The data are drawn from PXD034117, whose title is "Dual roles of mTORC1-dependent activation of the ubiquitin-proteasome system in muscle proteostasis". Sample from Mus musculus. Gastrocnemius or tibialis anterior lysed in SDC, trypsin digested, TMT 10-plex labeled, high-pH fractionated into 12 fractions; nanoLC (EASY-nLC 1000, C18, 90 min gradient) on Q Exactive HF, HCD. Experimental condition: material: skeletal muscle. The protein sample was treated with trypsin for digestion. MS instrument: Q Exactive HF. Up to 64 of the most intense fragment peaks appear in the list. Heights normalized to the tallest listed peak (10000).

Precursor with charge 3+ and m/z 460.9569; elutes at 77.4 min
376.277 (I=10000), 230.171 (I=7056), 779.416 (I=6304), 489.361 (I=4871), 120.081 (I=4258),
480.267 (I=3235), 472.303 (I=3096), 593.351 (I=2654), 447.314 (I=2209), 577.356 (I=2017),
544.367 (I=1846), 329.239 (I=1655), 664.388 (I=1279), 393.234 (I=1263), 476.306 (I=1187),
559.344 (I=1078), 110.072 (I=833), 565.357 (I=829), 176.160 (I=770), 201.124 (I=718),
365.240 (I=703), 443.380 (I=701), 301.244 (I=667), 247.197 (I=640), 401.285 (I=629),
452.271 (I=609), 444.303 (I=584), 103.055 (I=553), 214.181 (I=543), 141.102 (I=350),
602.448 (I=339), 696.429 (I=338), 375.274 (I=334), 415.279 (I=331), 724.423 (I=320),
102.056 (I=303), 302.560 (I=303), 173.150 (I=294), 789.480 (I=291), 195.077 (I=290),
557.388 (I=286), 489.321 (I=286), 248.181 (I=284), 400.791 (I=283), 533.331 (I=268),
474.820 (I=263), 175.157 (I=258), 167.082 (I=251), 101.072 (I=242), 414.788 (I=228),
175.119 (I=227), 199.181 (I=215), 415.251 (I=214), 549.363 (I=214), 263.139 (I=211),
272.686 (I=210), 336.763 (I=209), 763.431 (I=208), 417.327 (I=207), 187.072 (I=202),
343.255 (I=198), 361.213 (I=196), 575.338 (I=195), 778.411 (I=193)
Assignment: [TMT6plex]-YSLADLLK[TMT6plex]
Confidence: 0.99
Elemental formula: C59[13C]8H111N11[15N]2O17 | Monoisotopic mass: 1379.8430 Da | Matched intensity: 56% | Protein: Protein-cysteine N-palmitoyltransferase HHAT-like protein (Hhatl, Q9D1G3) | Position in protein: 202-209 | Taxon: Mus musculus | Neutral mass: 1379.849 Da | Residues the ladder does not order: none
Annotated peaks:
376.277 (I=10000) <y1>, 230.171 (I=7056) <tag ion>, 779.416 (I=6304) <b5>, 489.361 (I=4871) <y2>, 120.081 (I=4258) <?>,
480.267 (I=3235) <b2>, 472.303 (I=3096) <?>, 593.351 (I=2654) <b3>, 447.314 (I=2209) <?>, 577.356 (I=2017) <?>,
544.367 (I=1846) <?>, 329.239 (I=1655) <?>, 664.388 (I=1279) <b4>, 393.234 (I=1263) <b1>, 476.306 (I=1187) <?>,
559.344 (I=1078) <?>, 110.072 (I=833) <?>, 565.357 (I=829) <a3>, 176.160 (I=770) <?>, 201.124 (I=718) <internal-SL>,
365.240 (I=703) <a1>, 443.380 (I=701) <?>, 301.244 (I=667) <?>, 247.197 (I=640) <?>, 401.285 (I=629) <?>,
452.271 (I=609) <a2>, 444.303 (I=584) <?>, 103.055 (I=553) <?>, 214.181 (I=543) <?>, 141.102 (I=350) <?>,
602.448 (I=339) <y3>, 696.429 (I=338) <?>, 375.274 (I=334) <?>, 415.279 (I=331) <?>, 724.423 (I=320) <?>,
102.056 (I=303) <?>, 302.560 (I=303) <?>, 173.150 (I=294) <?>, 789.480 (I=291) <?>, 195.077 (I=290) <?>,
557.388 (I=286) <?>, 489.321 (I=286) <?>, 248.181 (I=284) <?>, 400.791 (I=283) <?>, 533.331 (I=268) <?>,
474.820 (I=263) <?>, 175.157 (I=258) <?>, 167.082 (I=251) <?>, 101.072 (I=242) <?>, 414.788 (I=228) <?>,
175.119 (I=227) <?>, 199.181 (I=215) <?>, 415.251 (I=214) <?>, 549.363 (I=214) <?>, 263.139 (I=211) <?>,
272.686 (I=210) <?>, 336.763 (I=209) <?>, 763.431 (I=208) <?>, 417.327 (I=207) <?>, 187.072 (I=202) <internal-AD>,
343.255 (I=198) <?>, 361.213 (I=196) <?>, 575.338 (I=195) <b3-H2O>, 778.411 (I=193) <?>